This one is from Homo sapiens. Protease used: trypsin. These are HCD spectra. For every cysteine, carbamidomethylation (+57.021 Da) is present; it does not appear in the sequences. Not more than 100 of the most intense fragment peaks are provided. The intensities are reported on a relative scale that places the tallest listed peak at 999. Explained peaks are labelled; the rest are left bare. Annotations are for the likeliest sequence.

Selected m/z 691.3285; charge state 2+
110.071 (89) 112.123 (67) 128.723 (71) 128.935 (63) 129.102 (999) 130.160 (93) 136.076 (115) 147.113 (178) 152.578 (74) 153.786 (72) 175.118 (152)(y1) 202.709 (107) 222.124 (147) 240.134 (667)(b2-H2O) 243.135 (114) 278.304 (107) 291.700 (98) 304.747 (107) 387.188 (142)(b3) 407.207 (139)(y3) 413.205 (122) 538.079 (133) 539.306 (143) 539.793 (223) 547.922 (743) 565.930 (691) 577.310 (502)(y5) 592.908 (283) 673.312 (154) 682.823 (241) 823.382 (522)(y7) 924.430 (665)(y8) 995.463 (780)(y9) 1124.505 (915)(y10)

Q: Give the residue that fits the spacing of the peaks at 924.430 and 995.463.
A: Subtraction gives 71.033, which matches the residue mass of alanine (A) (71.037).

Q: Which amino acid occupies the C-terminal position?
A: Arginine (R)

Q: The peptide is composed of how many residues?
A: 12 amino acid residues.

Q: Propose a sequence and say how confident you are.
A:
- EKEATMDAVMTR, 99%

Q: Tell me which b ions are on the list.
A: b3.

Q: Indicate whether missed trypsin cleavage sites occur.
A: The number of missed sites is 1: after K2.

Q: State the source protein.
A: Cilia- and flagella-associated protein 45 (CFAP45, Q9UL16), residues 134 to 145.